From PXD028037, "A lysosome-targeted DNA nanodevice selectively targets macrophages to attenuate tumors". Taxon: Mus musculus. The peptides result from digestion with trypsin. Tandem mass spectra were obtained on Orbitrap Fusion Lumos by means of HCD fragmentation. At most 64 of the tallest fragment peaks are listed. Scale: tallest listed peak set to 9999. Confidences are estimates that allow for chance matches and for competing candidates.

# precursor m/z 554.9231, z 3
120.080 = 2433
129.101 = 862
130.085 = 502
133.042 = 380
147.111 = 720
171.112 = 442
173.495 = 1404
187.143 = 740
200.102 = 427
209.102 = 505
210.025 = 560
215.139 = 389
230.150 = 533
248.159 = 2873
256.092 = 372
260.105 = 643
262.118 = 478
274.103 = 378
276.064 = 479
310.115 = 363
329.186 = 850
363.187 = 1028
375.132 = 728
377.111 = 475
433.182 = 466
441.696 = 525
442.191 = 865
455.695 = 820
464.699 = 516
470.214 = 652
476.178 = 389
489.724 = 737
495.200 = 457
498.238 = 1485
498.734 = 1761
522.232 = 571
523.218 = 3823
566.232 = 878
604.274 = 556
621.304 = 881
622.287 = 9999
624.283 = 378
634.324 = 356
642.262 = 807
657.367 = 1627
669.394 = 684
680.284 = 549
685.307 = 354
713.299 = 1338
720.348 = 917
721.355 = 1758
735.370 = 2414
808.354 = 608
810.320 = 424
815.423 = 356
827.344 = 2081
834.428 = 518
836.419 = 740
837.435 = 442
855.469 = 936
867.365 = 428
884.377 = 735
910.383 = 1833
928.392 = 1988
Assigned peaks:
120.080	immonium F
129.101	y1-H2O
130.085	y1-NH3
133.042	immonium C(cam)
147.111	y1
187.143	int(TI-CO)
209.102	int(AH)
215.139	int(TI)
230.150	y2-H2O
248.159	y2
260.105	int(VC(cam))
262.118	b2
276.064	int(C(cam)N(deam))
310.115	int(HGD)
363.187	y3
375.132	int(VC(cam)N(deam))
377.111	int(C(cam)N(deam)T)
455.695	b9-H2O^2
464.699	b9^2
470.214	b4
476.178	int(VC(cam)N(deam)T)
523.218	y4
604.274	y5-H2O
622.287	y5
642.262	b6
685.307	a7
713.299	b7
735.370	y6
810.320	b8-NH3
827.344	b8
836.419	y7
910.383	b9-H2O
928.392	b9
Candidate: FNAHGDANTIVC(cam)N(deam)TK 0.99
Modified residues: carbamidomethylation on C12 and deamidation on N13
Mass error: +0.4 ppm
Backbone bonds with an ion: 11 of 14
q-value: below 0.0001